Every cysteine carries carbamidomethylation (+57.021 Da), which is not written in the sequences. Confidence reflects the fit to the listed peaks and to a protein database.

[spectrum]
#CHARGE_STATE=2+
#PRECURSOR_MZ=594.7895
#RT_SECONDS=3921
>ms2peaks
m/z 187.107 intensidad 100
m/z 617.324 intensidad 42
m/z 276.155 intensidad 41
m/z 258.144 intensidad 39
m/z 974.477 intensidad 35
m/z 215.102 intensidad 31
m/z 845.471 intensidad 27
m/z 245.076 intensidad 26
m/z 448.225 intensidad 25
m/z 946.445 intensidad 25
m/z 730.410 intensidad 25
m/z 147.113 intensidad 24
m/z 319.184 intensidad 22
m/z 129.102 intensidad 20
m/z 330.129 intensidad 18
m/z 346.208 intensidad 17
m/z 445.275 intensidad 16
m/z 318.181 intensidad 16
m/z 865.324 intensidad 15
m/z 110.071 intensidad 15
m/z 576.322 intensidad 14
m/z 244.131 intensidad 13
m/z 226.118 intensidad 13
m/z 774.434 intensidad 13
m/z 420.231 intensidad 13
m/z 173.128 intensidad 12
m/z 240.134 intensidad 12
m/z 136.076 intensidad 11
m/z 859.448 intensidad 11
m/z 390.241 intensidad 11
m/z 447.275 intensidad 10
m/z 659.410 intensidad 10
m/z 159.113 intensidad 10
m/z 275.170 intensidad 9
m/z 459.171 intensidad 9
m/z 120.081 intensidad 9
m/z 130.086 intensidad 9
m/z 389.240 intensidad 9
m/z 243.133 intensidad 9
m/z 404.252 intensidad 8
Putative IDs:
1) DVDELGDVAQK: 99%
Modified residues: none
Calculated mass: 1187.5670 Da
Precursor mass error: -2.1 ppm
Intensity explained: 55%
Bond coverage: 8 of 10
Precursor neutral mass: 1187.564 Da
Peptide ends: one end was not made by the enzyme
Order taken from the database: D1-V2, G6-D7
Fragment assignments: y1 +K 147.113, y2 +Q 275.170, y3 +A 346.208, y4 +V 445.275, y6 +GD 617.324, y7 +L 730.410, y8 +E 859.448, y9 +D 974.477, b2 +DV 215.102, b3 +D 330.129, b4 +E 459.171, y1-H2O 129.102, y1-NH3 130.086, y2-NH3 258.144, a2 187.107, int EL 243.133, int DE 245.076

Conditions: Protease for the digest: trypsin. The fragmentation method was HCD.